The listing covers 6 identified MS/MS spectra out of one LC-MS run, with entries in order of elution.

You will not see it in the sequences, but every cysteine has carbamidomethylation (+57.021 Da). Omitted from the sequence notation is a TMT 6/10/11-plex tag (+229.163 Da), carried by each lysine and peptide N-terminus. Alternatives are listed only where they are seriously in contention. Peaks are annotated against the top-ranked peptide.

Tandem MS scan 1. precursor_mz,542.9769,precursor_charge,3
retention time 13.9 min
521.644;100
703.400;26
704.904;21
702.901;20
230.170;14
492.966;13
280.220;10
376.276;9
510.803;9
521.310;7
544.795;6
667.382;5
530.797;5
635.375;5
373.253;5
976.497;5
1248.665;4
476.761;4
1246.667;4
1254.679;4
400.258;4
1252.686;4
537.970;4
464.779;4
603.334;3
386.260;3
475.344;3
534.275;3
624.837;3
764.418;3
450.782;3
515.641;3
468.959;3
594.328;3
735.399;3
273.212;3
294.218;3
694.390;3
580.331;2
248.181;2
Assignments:
mz,ion
376.276,y1 +K
475.344,y2 +V
635.375,y3 +C
764.418,y4 +E
294.218,b1(2+) +K
976.497,y6-CH4SO
521.644,parent-CH4SO(3+)
230.170,cleaved tag
Plausible peptides:
1) KM(+15.99)EECVK: 90%
Observed mass: 1625.909 Da

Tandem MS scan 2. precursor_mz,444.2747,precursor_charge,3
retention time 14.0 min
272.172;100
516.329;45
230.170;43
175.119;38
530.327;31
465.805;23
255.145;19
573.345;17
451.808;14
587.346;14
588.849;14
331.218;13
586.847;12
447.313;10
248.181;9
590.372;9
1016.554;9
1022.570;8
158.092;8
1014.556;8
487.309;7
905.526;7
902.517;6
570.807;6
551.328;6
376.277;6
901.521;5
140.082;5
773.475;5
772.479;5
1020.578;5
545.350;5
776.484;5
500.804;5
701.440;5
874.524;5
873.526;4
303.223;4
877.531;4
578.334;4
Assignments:
mz,ion
175.119,y1 +R
272.172,y2 +P
500.804,y6(2+)
331.218,b1 +T
573.345,b3 +LE
465.805,b4(2+) +K
530.327,b5(2+) +E
158.092,y1-NH3
255.145,y2-NH3
303.223,a1
545.350,a3
487.309,internal EK
230.170,cleaved tag
Plausible peptides:
1) TLEKEPR: 98%
Observed mass: 1329.802 Da

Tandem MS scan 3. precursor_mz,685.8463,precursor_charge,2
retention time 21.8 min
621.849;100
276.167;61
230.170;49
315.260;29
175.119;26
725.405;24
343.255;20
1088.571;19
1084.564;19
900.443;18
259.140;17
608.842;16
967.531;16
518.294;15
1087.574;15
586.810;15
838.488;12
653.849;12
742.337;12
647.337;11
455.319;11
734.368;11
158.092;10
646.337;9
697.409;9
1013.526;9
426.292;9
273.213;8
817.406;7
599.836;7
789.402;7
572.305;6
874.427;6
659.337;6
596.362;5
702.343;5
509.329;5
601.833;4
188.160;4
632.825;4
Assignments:
mz,ion
175.119,y1 +R
276.167,y2 +T
518.294,y4 +LE
647.337,y5 +E
734.368,y6 +S
343.255,b1 +L
158.092,y1-NH3
259.140,y2-NH3
817.406,y7-CH4SO
426.292,b2-CH4SO
789.402,b5-CH4SO
315.260,a1
653.849,parent-CH4SO(2+)
230.170,cleaved tag
Plausible peptides:
1) LM(+15.99)M(+15.99)SELETR: 99%
Observed mass: 1369.678 Da

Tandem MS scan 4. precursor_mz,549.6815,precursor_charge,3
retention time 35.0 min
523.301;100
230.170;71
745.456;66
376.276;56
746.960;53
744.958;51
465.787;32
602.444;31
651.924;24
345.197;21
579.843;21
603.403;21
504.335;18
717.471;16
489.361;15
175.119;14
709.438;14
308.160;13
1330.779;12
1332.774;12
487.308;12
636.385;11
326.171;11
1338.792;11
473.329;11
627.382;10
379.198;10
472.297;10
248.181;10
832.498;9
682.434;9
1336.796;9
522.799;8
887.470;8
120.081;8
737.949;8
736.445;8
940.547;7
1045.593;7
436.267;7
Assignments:
mz,ion
376.276,y1 +K
489.361,y2 +I
602.444,y3 +L
717.471,y4 +D
832.498,y5 +D
651.924,y7(2+) +LK
345.197,b1 +D
465.787,b4(2+) +LKD
1045.593,b5 +D
523.301,b5(2+)
579.843,b6(2+) +L
636.385,b7(2+) +I
627.382,b7-H2O(2+)
230.170,cleaved tag
Plausible peptides:
1) DLKDDLIK: 99%
Observed mass: 1646.023 Da

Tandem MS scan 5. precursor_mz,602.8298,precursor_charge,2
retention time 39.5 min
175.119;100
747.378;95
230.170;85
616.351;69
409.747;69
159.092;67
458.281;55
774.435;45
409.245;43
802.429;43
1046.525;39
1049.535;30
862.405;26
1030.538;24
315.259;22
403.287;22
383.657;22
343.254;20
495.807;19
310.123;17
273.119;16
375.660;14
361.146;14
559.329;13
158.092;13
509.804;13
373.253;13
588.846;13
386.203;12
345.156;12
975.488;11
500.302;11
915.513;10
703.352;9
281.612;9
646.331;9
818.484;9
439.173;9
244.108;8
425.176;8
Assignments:
mz,ion
175.119,y1 +R
646.331,y5
747.378,y6 +T
862.405,y7 +D
343.254,b1 +I
458.281,b2 +D
559.329,b3 +T
616.351,b4 +G
802.429,b5 +W
915.513,b6 +L
1030.538,b7 +D
158.092,y1-NH3
273.119,y2-NH3
386.203,y3-NH3
315.259,a1
774.435,a5
244.108,internal GW
345.156,internal TGW
159.092,imm W
230.170,cleaved tag
Plausible peptides:
1) IDTGWLDR: 99%
Observed mass: 1203.645 Da

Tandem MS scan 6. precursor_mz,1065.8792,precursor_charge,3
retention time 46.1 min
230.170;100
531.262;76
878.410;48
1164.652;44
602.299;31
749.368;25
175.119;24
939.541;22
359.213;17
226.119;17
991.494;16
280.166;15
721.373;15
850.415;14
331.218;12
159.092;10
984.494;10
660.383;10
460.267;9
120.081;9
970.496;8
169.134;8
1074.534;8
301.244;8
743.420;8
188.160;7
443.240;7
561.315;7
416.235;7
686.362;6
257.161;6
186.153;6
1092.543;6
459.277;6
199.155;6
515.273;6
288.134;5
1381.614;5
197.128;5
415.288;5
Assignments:
mz,ion
175.119,y1 +R
460.267,y3 +WV
561.315,y4 +T
660.383,y5 +V
359.213,b1 +E
416.235,b2 +G
531.262,b3 +D
602.299,b4 +A
749.368,b5 +F
878.410,b6 +E
991.494,b7 +L
1092.543,b8 +T
1381.614,b10 +CE
984.494,b14(2+)
257.161,y2-NH3
443.240,y3-NH3
743.420,y6-CH4SO
939.541,y8-CH4SO
1164.652,y10-CH4SO
1074.534,b8-H2O
331.218,a1
721.373,a5
850.415,a6
169.134,internal PV-CO
197.128,internal PV
226.119,internal PQ
288.134,internal TW
415.288,internal GK
120.081,imm F
159.092,imm W
230.170,cleaved tag
Plausible peptides:
1) EGDAFELTCEATGKPQPVM(+15.99)VTWVR: 99%
Observed mass: 3194.616 Da

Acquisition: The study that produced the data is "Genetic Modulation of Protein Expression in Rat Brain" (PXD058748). Taxon: Rattus norvegicus. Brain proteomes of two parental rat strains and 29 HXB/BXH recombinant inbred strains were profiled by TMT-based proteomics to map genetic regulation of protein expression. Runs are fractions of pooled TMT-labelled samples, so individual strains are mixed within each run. Sample conditions: material: whole brain. The digestion used trypsin. The peptide ions were fragmented by HCD; the mass spectrometer was Orbitrap Fusion.